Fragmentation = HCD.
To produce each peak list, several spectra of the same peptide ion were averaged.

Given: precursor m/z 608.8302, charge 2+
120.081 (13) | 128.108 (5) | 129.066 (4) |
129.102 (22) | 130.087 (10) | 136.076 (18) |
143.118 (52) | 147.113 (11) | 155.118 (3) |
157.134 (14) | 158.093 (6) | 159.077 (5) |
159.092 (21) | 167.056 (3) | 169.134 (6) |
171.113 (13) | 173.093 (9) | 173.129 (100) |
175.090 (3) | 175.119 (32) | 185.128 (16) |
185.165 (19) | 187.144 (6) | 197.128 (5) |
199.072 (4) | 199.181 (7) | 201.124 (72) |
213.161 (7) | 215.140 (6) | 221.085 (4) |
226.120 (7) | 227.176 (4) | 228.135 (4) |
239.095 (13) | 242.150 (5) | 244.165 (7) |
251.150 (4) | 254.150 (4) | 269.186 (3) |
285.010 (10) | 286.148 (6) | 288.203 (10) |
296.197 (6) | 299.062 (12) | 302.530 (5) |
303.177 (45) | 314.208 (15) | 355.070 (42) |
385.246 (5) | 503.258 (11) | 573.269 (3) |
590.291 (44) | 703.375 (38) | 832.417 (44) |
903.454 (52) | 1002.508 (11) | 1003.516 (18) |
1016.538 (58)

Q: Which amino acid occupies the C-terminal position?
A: The residue is arginine (R).

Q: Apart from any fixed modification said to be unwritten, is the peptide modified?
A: Negative.

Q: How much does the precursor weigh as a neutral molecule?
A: 1215.646 Da, i.e. (m/z − 1.00728) × 2.

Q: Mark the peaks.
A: 157.134: int(LA-CO) | 158.093: y1-NH3 | 159.077: int(SA) | 173.129: a2 | 175.119: y1 | 185.128: int(LA) | 185.165: int(VL-CO) | 201.124: b2 | 213.161: int(VL) | 286.148: y2-NH3 | 296.197: b3-H2O | 303.177: y2 | 314.208: b3 | 385.246: b4 | 503.258: y4 | 573.269: y5-NH3 | 590.291: y5 | 703.375: y6 | 832.417: y7 | 903.454: y8 | 1016.538: y9

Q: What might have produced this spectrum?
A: TVLAELSAEQR
Conf.: very strong
Not ruled out: none in contention

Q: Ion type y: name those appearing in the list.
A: y1, y2, y4, y5, y6, y7, y8 and y9.